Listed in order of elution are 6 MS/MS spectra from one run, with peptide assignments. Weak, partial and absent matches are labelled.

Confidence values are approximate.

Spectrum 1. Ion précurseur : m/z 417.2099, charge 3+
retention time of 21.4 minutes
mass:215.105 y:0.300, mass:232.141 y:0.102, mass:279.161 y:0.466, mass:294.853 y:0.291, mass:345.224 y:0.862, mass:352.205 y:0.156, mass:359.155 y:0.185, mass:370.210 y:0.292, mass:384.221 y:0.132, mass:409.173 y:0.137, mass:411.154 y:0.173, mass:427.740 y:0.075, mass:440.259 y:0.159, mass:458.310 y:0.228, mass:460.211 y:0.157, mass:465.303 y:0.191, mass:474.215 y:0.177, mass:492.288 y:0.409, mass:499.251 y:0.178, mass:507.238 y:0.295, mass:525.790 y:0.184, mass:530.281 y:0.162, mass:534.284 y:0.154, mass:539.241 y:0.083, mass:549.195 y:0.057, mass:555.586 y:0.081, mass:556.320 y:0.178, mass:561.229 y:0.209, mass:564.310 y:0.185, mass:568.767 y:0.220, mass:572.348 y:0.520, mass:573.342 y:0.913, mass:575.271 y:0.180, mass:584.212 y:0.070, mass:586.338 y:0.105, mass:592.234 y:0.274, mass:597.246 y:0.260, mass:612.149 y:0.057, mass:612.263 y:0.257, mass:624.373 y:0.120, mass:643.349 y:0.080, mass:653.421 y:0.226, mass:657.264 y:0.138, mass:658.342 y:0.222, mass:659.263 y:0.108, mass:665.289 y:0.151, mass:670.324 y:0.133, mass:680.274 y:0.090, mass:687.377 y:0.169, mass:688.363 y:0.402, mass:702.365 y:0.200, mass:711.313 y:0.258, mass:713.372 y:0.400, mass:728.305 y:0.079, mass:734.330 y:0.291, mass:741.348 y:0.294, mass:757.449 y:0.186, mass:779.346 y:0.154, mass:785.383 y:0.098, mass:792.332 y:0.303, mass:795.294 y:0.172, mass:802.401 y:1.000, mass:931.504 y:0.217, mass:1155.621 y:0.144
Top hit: AM[Oxidation]TKDNN[Deamidated]LLGR (fair, 65%); else AM[Oxidation]TKDN[Deamidated]NLLGR (speculative, 35%)
Fragment assignments under the best match: y2+ +GR = 232.141, y3+ +L = 345.224, y4+ +L = 458.310, y5+ +N[Deamidated] = 573.342, y6+ +N = 687.377, y7+ +D = 802.401, b7+ = 792.332, y5-NH3+ = 556.320, y7-NH3+ = 785.383, b5-CH4SO+ = 499.251

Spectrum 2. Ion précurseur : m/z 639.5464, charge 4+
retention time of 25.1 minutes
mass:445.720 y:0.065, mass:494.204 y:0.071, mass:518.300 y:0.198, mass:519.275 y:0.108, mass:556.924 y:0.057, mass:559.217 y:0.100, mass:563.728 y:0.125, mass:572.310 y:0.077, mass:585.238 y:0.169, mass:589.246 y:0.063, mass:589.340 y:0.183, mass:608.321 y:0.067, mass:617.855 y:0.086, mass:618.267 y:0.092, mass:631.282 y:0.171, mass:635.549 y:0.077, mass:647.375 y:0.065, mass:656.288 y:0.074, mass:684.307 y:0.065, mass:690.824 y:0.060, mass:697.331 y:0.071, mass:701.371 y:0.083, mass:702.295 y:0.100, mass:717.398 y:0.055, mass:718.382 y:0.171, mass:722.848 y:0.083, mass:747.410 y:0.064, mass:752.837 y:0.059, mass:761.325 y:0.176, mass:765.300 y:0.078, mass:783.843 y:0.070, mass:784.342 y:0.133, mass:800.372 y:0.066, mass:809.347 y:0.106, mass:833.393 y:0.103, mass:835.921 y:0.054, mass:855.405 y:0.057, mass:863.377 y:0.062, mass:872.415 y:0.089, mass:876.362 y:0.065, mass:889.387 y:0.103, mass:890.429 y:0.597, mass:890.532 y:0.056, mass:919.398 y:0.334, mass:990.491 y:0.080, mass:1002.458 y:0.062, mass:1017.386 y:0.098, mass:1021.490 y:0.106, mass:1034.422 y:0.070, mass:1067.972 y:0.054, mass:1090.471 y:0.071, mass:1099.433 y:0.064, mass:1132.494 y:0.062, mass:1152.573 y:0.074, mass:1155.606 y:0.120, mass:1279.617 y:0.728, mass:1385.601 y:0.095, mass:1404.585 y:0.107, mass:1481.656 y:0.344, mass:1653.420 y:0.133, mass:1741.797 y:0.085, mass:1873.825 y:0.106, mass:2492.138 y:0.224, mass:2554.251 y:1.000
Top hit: HQGVM[Dioxidation]VGM[Oxidation]GQKDSYVGDEAQSKR (speculative, 35%)
Fragment assignments: y4+ = 518.300, y5+ +A = 589.340, y6+ +E = 718.382, y8+ +GD = 890.429, y8++ = 445.720, y10+ +YV = 1152.573, b5+ = 585.238, b6+ +V = 684.307, b13++ = 702.295, b14++ +Y = 783.843, b17++ +VGD = 919.398, b18+++ +E = 656.288, y5-NH3+ = 572.310, y6-NH3+ = 701.371, y8-H2O+ = 872.415, b13-H2O+ = 1385.601, b14++ M+1 = 784.342

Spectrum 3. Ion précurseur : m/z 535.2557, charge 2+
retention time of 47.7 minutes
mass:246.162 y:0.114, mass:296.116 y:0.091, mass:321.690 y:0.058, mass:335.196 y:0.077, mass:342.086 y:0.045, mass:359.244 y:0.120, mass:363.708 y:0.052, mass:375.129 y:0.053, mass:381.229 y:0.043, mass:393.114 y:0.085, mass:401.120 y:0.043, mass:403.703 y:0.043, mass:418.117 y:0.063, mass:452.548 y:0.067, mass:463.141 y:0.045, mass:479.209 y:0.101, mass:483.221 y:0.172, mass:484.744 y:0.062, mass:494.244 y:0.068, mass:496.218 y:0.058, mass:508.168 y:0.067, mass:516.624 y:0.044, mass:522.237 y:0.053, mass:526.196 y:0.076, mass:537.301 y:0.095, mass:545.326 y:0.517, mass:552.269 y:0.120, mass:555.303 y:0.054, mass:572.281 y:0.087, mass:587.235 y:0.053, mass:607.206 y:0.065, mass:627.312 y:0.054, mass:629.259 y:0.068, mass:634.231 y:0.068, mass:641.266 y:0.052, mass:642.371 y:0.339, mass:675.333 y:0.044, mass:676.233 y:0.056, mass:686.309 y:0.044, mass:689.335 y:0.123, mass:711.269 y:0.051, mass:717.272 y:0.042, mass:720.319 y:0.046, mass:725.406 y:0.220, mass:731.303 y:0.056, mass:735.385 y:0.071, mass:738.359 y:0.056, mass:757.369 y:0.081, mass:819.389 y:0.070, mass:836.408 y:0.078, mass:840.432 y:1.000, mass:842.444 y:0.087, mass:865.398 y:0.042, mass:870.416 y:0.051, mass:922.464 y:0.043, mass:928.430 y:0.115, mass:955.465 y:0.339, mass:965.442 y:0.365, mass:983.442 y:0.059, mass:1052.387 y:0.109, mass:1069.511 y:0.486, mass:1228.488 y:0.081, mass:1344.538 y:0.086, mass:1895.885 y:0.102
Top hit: NDDT[Dehydrated]PWIAR (good, 85%)
Mods: dehydration on T4; Chemical formula: C47H68N14O15; Precursor mass error: -1.9 ppm; Matched intensity: 44%; Residues the ladder does not order: I7-R9
Fragment assignments: y3+ +IAR = 359.244, y4+ +W = 545.326, y5+ +P = 642.371, y5++ = 321.690, y6+ +T[Dehydrated] = 725.406, y7+ +D = 840.432, y8+ +D = 955.465, b6+ = 711.269, b5-NH3+ = 508.168, parent+ = 1069.511

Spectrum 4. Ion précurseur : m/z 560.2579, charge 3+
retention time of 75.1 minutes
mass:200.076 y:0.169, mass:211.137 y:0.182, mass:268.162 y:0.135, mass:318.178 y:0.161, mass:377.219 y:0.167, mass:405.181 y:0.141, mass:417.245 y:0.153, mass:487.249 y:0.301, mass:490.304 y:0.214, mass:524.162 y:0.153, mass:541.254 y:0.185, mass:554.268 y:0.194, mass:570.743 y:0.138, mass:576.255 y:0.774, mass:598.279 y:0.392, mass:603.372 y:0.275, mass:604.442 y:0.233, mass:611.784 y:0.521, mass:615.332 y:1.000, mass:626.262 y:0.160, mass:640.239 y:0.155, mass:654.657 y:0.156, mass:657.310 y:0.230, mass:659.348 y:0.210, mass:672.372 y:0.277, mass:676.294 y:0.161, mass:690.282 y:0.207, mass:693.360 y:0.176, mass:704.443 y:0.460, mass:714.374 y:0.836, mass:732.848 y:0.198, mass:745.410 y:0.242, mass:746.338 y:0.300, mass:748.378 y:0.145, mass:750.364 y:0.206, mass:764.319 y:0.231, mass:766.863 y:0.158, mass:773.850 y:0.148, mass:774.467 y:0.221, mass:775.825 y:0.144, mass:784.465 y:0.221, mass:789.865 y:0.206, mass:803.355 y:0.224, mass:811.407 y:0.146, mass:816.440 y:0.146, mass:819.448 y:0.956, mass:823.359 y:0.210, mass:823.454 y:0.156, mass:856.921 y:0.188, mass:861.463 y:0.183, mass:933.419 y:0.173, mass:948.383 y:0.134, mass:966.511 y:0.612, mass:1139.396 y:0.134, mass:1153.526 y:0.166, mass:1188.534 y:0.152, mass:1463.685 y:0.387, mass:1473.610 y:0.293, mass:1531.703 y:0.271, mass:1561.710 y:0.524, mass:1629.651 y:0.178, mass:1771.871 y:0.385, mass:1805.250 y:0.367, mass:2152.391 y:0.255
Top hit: VDIEAPDVSLEGPEGK and an aluminium ion in place of three protons (+23.958 Da), position not fixed by the fragments (tentative, 40%)
Fragment assignments: y5+ = 487.249, y6+ +E[Cation:Al] = 640.239, y11++ = 576.255, y12++ +A = 611.784, y13++ +E = 676.294, y14++ +I = 732.848, y15-H2O+ = 1561.710, parent-H2O+++ = 554.268

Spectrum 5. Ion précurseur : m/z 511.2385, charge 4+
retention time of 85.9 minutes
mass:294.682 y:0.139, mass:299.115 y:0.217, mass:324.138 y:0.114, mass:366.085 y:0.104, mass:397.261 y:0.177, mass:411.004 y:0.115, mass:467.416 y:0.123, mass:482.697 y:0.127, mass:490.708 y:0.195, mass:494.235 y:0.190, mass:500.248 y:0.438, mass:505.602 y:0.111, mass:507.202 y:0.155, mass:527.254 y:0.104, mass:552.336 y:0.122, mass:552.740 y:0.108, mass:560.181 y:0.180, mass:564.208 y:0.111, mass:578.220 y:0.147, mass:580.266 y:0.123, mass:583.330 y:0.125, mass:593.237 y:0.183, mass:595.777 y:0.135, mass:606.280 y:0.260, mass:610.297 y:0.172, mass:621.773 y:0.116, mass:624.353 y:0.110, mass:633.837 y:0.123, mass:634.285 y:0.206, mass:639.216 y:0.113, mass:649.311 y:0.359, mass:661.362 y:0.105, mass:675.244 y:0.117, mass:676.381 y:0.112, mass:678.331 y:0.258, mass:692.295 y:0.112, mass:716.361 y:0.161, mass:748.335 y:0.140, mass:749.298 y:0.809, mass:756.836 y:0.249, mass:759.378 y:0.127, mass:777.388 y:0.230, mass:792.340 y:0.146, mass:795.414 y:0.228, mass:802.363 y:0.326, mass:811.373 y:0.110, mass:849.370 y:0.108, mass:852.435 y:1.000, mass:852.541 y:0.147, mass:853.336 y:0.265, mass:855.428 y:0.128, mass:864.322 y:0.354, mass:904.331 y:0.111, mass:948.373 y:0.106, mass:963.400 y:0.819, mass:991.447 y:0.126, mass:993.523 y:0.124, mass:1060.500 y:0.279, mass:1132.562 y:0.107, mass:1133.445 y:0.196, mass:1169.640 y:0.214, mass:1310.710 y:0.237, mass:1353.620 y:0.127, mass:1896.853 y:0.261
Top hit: VDINAPDVDVQGPDWHLK plus an aluminium ion in place of three protons (+23.958 Da), site not determined (tentative, 40%)
Fragment assignments: y3+ +HLK = 397.261, y4+ +W = 583.330, y6+ +PD = 795.414, y7+ +G = 852.435, b6+ = 634.285, b7+ +D = 749.298, b9+ +VD = 963.400, a6+ = 606.280, internal PDWHL = 649.311

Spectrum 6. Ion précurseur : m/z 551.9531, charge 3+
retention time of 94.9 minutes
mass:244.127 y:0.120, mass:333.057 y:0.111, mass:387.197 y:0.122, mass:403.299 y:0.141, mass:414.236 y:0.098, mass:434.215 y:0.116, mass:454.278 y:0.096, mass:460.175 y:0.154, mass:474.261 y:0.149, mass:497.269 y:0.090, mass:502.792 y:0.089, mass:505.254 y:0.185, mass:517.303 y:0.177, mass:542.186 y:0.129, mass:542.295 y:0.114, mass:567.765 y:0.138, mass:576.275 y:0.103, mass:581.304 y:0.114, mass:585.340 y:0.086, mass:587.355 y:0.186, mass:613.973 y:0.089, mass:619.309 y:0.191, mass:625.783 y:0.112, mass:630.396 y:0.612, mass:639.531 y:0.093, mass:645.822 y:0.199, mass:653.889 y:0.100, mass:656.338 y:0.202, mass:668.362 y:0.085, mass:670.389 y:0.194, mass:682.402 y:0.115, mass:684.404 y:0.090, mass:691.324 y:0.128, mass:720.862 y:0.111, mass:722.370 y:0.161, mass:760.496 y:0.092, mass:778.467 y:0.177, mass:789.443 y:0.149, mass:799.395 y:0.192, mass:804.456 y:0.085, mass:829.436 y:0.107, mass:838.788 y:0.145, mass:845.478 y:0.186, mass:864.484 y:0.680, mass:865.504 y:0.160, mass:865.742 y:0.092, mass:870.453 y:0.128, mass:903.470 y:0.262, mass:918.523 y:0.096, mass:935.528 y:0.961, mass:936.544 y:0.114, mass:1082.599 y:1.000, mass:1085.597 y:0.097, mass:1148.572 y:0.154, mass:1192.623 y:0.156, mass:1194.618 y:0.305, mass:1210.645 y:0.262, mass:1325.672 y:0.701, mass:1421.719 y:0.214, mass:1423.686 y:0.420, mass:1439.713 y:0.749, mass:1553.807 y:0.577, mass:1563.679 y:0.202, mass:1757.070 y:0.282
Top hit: TLN[Deamidated]NQFASFIDKVR (tentative, 45%); else TLNN[Deamidated]QFASFIDKVR (tentative, 40%)
Fragment assignments under the best match: y4+ = 517.303, y7+ +SFI = 864.484, y8+ +A = 935.528, y9+ +F = 1082.599, y10+ +Q = 1210.645, y12+ +N[Deamidated]N = 1439.713, y10-H2O+ = 1192.623, y12-H2O+ = 1421.719

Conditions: The sample was taken from Homo sapiens. Sample conditions: material: esophageal biopsy. The digestion used trypsin. Note that the instrument was timsTOF Pro 2.